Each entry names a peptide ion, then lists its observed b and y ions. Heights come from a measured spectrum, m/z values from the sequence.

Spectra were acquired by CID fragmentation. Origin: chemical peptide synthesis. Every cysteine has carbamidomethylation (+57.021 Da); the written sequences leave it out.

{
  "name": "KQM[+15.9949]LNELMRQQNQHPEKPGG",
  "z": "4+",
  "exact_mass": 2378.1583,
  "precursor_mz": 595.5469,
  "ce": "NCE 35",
  "x": [230.114,241.126,244.129,257.161,259.144,283.812,292.656,316.165,321.826,358.208,361.185,364.512,380.687,387.535,404.196,407.199,425.214,430.222,437.229,459.232,472.908,482.236,487.251,510.922,517.280,540.607,546.265,553.608,583.621,584.304,599.295,610.294,621.636,631.323,631.645,644.829,659.330,688.345,708.342,708.858,717.358,721.363,749.709,751.028,753.865,760.366,765.879,768.716,810.407,829.909,849.421,873.450,874.928,898.438,931.950,963.464,988.492,1004.490,1011.486,1075.533,1091.523,1152.570,1160.591],
  "abundance": [102,11,17,17,23,14,223,13,8,72,96,10,18,18,22,11,16,16,20,35,29,46,74,53,51,153,87,79,75,1000,26,22,147,39,39,47,180,239,487,487,163,111,55,656,100,111,101,27,66,694,34,40,40,170,54,19,75,19,34,3,4,1,5],
  "ion": ["y3","y7^3+","y5^2+","b2","b4^2+","y8^3+","y6^2+","b5^2+","y9^3+","y4","y7^2+","y10^3+","b6^2+","b9^3+","b3","y11^3+","y8^2+","b10^3+","b7^2+","y12^3+","b11^3+","y9^2+","y5","b12^3+","b4","y14^3+","y10^2+","b13^3+","y15^3+","y6","b14^3+","y11^2+","y16^3+","b5","b15^3+","b10^2+","y17^3+","y12^2+","y18^3+","b11^2+","b17^3+","y7","b18^3+","y19^3+","y13^2+","b6","b12^2+","b19^3+","y14^2+","b13^2+","y8","b7","y15^2+","b14^2+","y16^2+","y9","y17^2+","b8","b16^2+","b17^2+","y10","b19^2+","b9"]
}

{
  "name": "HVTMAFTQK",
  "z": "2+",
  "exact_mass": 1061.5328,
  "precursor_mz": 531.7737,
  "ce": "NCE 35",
  "x": [235.115,237.135,270.634,275.171,338.182,344.168,363.186,376.219,394.692,413.710,463.244,469.223,523.287,540.260,594.325,687.328,725.365,788.376,826.413,916.435,925.481],
  "abundance": [2,327,1,8,20,1,1,26,7,2,2,16,300,23,38,42,70,25,1000,44,146],
  "ion": ["b4^2+","b2","b5^2+","y2","b3","b6^2+","y6^2+","y3","b7^2+","y7^2+","y8^2+","b4","y4","b5","y5","b6","y6","b7","y7","b8","y8"]
}

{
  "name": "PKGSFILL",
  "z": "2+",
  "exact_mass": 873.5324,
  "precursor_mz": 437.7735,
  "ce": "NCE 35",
  "x": [132.102,185.608,226.155,245.186,283.176,315.684,358.270,370.208,372.226,389.247,505.338,517.277,592.370,630.361,649.392,743.445,777.487],
  "abundance": [79,1,27,327,2,35,995,17,324,2,10,34,1,1000,17,623,16],
  "ion": ["y1","b4^2+","b2","y2","b3","b6^2+","y3","b4","b7^2+","y7^2+","y4","b5","y5","b6","y6","b7","y7"]
}

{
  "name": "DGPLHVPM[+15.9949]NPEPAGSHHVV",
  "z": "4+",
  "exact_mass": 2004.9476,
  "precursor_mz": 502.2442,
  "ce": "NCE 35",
  "x": [173.056,193.440,212.447,217.155,236.126,246.140,270.108,289.656,310.164,311.491,318.167,343.842,353.685,354.214,358.690,381.856,383.193,402.212,430.868,432.208,463.219,466.733,489.229,491.272,496.242,515.259,520.251,537.755,541.928,551.588,572.281,578.305,579.623,602.277,611.974,619.320,630.297,635.326,645.798,686.322,694.325,706.363,714.832,716.373,758.348,803.416,812.388,863.408,868.930,895.407,917.457,932.458,977.451,1203.546],
  "abundance": [69,3,5,24,3,12,16,9,17,1,36,409,4,20,63,47,54,555,42,148,379,139,347,181,386,1000,70,81,188,36,489,37,112,606,640,140,167,95,53,103,236,18,6,14,6,241,4,26,5,2,9,2,41,1],
  "ion": ["b2","y5^3+","y6^3+","y2","y7^3+","y4^2+","b3","y5^2+","b6^2+","y9^3+","y6^2+","y10^3+","y7^2+","y3","b7^2+","y11^3+","b4","y8^2+","y12^3+","b8^2+","y13^3+","y9^2+","b9^2+","y4","y14^3+","y10^2+","b5","b10^2+","y15^3+","b16^3+","y11^2+","y5","y16^3+","b11^2+","y17^3+","b6","b18^3+","y6","y12^2+","b13^2+","y13^2+","y7","b14^2+","b7","b15^2+","y8","y15^2+","b8","y16^2+","b17^2+","y17^2+","y9","b9","b11"]
}

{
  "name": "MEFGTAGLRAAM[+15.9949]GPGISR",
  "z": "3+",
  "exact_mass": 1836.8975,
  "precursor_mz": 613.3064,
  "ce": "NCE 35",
  "x": [175.119,188.121,261.090,262.151,367.187,375.235,408.159,432.257,438.224,465.180,482.239,516.274,517.758,529.309,553.277,566.228,586.331,601.327,626.794,636.846,637.265,655.305,687.370,694.286,703.831,715.880,732.342,733.366,788.884,789.414,804.403,807.371,832.400,853.936,875.440,963.472,1034.509,1105.546,1309.603],
  "abundance": [2,16,152,23,19,4,50,15,3,39,23,61,27,38,24,30,55,207,17,155,155,29,111,15,10,239,15,33,32,1000,16,18,40,158,7,9,3,3,4],
  "ion": ["y1","y3^2+","b2","y2","y7^2+","y3","b3","y4","y9^2+","b4","b9^2+","y10^2+","b10^2+","y5","b11^2+","b5","y6","y12^2+","b12^2+","y13^2+","b6","b13^2+","y14^2+","b7","b14^2+","y15^2+","b15^2+","y7","b16^2+","y16^2+","y8","b8","b17^2+","y17^2+","y9","b9","b10","b11","b13"]
}

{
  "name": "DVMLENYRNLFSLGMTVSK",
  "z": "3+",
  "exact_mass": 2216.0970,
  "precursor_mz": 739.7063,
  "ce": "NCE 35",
  "x": [215.103,234.145,283.154,333.213,346.143,368.207,411.723,434.261,459.227,485.257,511.242,541.799,565.301,568.264,588.270,622.323,624.806,676.871,698.340,702.313,735.407,758.403,815.424,822.439,826.909,865.376,879.946,892.429,936.488,942.953,969.507,1021.477,1036.003,1051.542,1082.591,1135.520,1196.634,1248.604,1352.735,1395.673,1482.705,1515.799,1595.789],
  "abundance": [9,36,8,46,56,9,27,128,51,55,43,38,176,74,67,1000,886,128,688,195,10,92,141,615,365,46,207,76,288,129,359,63,105,36,29,73,23,79,6,20,8,1,1],
  "ion": ["b2","y2","y5^2+","y3","b3","y7^2+","y8^2+","y4","b4","y9^2+","b8^2+","y10^2+","y5","b9^2+","b5","y6","b10^2+","y12^2+","b11^2+","b6","y7","y13^2+","y14^2+","y8","b14^2+","b7","y15^2+","b15^2+","y16^2+","b16^2+","y9","b8","b18^2+","y18^2+","y10","b9","y11","b10","y12","b11","b12","y13","b13"]
}

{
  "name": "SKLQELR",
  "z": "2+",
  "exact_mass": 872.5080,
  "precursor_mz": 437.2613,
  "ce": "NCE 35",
  "x": [175.119,216.134,229.142,273.156,288.203,329.218,350.205,393.745,417.246,457.277,545.304,586.320,658.388,699.404,786.483],
  "abundance": [135,243,5,4,116,142,6,113,113,21,437,95,1000,201,1],
  "ion": ["y1","b2","b4^2+","y4^2+","y2","b3","b6^2+","y6^2+","y3","b4","y4","b5","y5","b6","y6"]
}

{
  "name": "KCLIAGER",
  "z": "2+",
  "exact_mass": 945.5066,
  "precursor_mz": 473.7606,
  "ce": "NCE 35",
  "x": [175.119,258.154,273.156,289.133,304.162,322.183,361.183,402.217,409.713,432.220,515.301,545.304,586.338,643.360,658.388,772.402,818.419],
  "abundance": [115,4,9,77,9,3,87,39,73,244,67,237,46,8,453,167,1000],
  "ion": ["y1","b4^2+","y5^2+","b2","y2","b6^2+","y3","b3","y7^2+","y4","b4","y5","b5","b6","y6","b7","y7"]
}

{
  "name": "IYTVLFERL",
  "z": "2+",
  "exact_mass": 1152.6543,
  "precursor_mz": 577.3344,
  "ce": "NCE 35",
  "x": [277.155,288.203,339.203,378.202,417.246,439.261,477.271,511.787,520.792,564.314,590.355,677.398,737.423,776.466,866.466,877.514,1022.567,1040.578],
  "abundance": [210,78,10,127,207,41,154,1000,195,620,140,446,78,169,27,620,91,31],
  "ion": ["b2","y2","y5^2+","b3","y3","y7^2+","b4","b8^2+","y8^2+","y4","b5","y5","b6","y6","b7","y7","b8","y8"]
}

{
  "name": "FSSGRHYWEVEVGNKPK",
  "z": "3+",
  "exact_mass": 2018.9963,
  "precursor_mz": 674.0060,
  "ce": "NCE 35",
  "x": [235.108,244.166,268.135,272.166,321.700,322.140,372.261,379.161,386.222,418.196,435.756,486.303,500.277,511.236,535.262,543.325,575.757,593.317,625.291,642.393,689.812,739.347,743.378,767.857,771.436,821.428,824.879,835.385,849.939,870.504,888.926,893.455,936.971,937.453,999.547,1021.464,1150.506,1185.626,1249.575,1348.690,1378.617,1477.686,1534.707,1648.750],
  "abundance": [18,76,22,32,21,176,40,32,45,80,89,71,95,246,92,475,1000,110,738,913,690,407,69,100,453,28,116,199,77,367,263,294,162,162,179,97,93,50,42,6,39,9,1,2],
  "ion": ["b2","y2","b5^2+","y5^2+","y6^2+","b3","y3","b4","y7^2+","b7^2+","y8^2+","y4","y9^2+","b8^2+","b5","y5","b9^2+","y10^2+","b10^2+","y6","b11^2+","b12^2+","y12^2+","b13^2+","y7","y13^2+","b14^2+","b7","y14^2+","y8","b15^2+","y15^2+","y16^2+","b16^2+","y9","b8","b9","y10","b10","y11","b11","b12","b13","b14"]
}

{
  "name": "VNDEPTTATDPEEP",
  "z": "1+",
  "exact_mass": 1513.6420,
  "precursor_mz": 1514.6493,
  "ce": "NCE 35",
  "x": [471.209,555.241,586.235,656.289,687.283,757.336,758.320,828.373,859.368,929.421,960.416,1044.448,1057.468,1141.501,1186.511,1270.543,1301.538,1399.586,1415.581],
  "abundance": [4,9,8,2,9,30,3,125,44,38,6,488,125,5,30,96,11,1000,3],
  "ion": ["y4","b5","y5","b6","y6","b7","y7","b8","y8","b9","y9","b10","y10","b11","y11","b12","y12","b13","y13"]
}

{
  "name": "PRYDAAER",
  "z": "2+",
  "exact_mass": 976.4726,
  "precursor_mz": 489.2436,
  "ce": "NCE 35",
  "x": [175.119,254.161,302.148,304.162,375.199,402.188,417.224,440.717,446.236,532.251,561.263,603.289,674.326,724.326,803.368,880.427],
  "abundance": [304,99,22,43,30,30,67,161,1000,677,101,90,145,300,598,6],
  "ion": ["y1","b2","b5^2+","y2","y3","b7^2+","b3","y7^2+","y4","b4","y5","b5","b6","y6","b7","y7"]
}

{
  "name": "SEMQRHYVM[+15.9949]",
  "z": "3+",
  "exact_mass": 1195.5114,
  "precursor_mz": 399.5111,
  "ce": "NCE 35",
  "x": [166.053,217.082,265.122,283.126,316.645,348.122,361.176,385.174,425.205,428.185,466.706,476.181,490.726,516.240,555.247,565.244,632.282,721.345,769.341,849.404,932.404],
  "abundance": [102,190,16,4,8,7,21,45,44,12,103,3,1000,574,101,3,4,2,2,1,1],
  "ion": ["y1","b2","y2","y4^2+","b5^2+","b3","y5^2+","b6^2+","y6^2+","y3","b7^2+","b4","y7^2+","b8^2+","y8^2+","y4","b5","y5","b6","y6","b7"]
}